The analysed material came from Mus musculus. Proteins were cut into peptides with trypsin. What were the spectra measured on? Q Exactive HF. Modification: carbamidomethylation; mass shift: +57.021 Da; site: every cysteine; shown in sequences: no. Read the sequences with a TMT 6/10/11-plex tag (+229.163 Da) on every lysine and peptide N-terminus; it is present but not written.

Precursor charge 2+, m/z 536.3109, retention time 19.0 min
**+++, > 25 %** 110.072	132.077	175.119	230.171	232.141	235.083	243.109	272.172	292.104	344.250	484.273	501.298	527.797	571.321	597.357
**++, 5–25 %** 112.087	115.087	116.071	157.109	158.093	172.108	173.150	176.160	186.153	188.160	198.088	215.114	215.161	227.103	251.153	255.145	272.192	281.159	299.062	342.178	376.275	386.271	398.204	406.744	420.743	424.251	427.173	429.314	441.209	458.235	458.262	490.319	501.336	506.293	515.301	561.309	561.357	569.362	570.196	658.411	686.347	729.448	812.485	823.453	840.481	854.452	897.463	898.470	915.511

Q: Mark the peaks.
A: 175.119 [y1], 232.141 [y2], 458.235 [y4], 571.321 [y5], 686.347 [y6], 386.271 [b1], 501.298 [b2], 840.481 [b5], 420.743 [b5++], 157.109 [y1-H2O], 158.093 [y1-NH3], 215.114 [y2-NH3], 441.209 [y4-NH3], 484.273 [b2-NH3], 597.357 [b3-NH3], 823.453 [b5-NH3], 812.485 [a5], 527.797 [p-NH3++], 112.087 [R-NH3 immonium], 230.171 [whole tag]

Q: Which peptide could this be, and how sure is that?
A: RDLPEGR (99%)

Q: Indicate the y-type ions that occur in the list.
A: y1, y2, y4, y5 and y6.

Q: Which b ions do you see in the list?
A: b1, b2 and b5.

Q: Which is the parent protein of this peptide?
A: Titin (Ttn, A2ASS6), residues 25349 to 25355.

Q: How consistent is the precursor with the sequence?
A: The m/z calculates to 536.3090, so the error is +3.5 ppm.